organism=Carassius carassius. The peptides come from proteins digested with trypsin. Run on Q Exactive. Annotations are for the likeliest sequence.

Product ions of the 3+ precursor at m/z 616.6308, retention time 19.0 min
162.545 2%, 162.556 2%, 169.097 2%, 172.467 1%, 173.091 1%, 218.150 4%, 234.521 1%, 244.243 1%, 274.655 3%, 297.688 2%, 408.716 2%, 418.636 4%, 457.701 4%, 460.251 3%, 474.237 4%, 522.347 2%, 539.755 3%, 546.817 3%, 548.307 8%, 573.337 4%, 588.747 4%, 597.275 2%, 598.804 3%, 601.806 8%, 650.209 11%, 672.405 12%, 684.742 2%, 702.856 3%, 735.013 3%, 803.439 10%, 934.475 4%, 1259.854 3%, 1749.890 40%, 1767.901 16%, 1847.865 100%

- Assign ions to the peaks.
  218.15 is y2 +AK; 460.25 is y4 +NQ; 573.34 is y5 +I; 672.41 is y6 +V; 803.44 is y7 +M; 934.48 is y8 +M; 601.81 is y11²⁺ +PGN; 457.70 is b8²⁺; 588.75 is b10²⁺ +MM; 548.31 is b5-H3PO4; 274.66 is b5-H3PO4²⁺; 408.72 is b8-H3PO4²⁺; 474.24 is b9-H3PO4²⁺; 539.76 is b10-H3PO4²⁺; 702.86 is b13-H3PO4²⁺

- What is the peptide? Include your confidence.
  HGRKS[+79.9663]PGNMMVINQAK, probability 0.99